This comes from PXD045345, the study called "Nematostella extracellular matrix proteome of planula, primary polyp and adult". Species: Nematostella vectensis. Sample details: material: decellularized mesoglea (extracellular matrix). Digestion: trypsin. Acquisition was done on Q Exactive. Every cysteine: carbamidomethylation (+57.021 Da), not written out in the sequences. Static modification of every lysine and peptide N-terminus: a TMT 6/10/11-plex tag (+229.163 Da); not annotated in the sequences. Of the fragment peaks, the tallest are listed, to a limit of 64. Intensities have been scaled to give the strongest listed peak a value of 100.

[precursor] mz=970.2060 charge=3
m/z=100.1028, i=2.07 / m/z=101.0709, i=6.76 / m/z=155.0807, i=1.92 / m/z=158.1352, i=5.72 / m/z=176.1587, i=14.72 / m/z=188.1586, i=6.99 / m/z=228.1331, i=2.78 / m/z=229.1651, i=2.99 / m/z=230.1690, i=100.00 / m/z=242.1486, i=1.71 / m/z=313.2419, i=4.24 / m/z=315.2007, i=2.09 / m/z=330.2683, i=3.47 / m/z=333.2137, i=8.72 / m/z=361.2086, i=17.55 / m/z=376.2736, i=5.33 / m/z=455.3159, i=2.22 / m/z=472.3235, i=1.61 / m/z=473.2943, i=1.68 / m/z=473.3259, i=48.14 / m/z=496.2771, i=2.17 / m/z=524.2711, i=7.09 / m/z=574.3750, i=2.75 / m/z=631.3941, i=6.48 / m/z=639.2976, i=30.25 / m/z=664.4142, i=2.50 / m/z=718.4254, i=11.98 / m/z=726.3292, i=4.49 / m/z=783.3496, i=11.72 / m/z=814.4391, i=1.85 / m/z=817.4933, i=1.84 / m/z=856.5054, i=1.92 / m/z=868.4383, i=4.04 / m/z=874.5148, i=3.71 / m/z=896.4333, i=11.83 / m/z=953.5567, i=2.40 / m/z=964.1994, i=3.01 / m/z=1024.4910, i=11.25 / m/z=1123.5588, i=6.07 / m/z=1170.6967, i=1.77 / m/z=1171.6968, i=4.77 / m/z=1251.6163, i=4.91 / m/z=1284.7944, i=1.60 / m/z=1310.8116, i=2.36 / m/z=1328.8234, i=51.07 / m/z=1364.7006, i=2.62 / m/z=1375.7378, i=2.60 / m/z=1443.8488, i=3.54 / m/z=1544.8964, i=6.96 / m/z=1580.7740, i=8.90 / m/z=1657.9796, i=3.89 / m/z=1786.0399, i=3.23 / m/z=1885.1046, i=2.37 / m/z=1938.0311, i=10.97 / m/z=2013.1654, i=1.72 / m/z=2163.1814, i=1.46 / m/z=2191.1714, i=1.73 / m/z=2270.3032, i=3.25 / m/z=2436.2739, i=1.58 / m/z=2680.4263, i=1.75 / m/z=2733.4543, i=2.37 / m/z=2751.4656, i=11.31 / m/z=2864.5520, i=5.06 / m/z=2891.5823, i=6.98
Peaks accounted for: 376.2736: y1+, 473.3259: y2+, 574.3750: y3+, 631.3941: y4+, 718.4254: y5+, 817.4933: y6+, 874.5148: y7+, 1328.8234: y9+, 1443.8488: y10+, 1544.8964: y11+, 1657.9796: y12+, 1786.0399: y13+, 1885.1046: y14+, 2013.1654: y15+, 2270.3032: y18+, 361.2086: b1+, 524.2711: b2+, 639.2976: b3+, 726.3292: b4+, 783.3496: b5+, 896.4333: b6+, 1024.4910: b7+, 1123.5588: b8+, 1251.6163: b9+, 1364.7006: b10+, 1580.7740: b12+, 1938.0311: b13+, 2191.1714: b16+, 2436.2739: b19+, 455.3159: y2-H2O+, 856.5054: y7-H2O+, 953.5567: y8-H2O+, 1310.8116: y9-H2O+, 333.2137: a1+, 496.2771: a2+, 868.4383: a6+, 2163.1814: a16+, 964.1994: p-H2O+++, 155.0807: PG internal, 228.1331: QV internal, 242.1486: IQ internal, 101.0709: immonium Q, 230.1690: cleaved tag
Ranked matches:
  MYDSGIQVQITDKPGVSGTPK, 99%
Elemental formula: C120[13C]12H217N28[15N]3O39S; Calculated monoisotopic mass: 2907.5984 Da; Precursor mass error: -0.8 ppm; Backbone bonds with an ion: 20 of 20; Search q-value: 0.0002; From protein: Uncharacterized protein (NEMVEDRAFT_v1g197457, A7RI46); Neutral mass: 2907.596 Da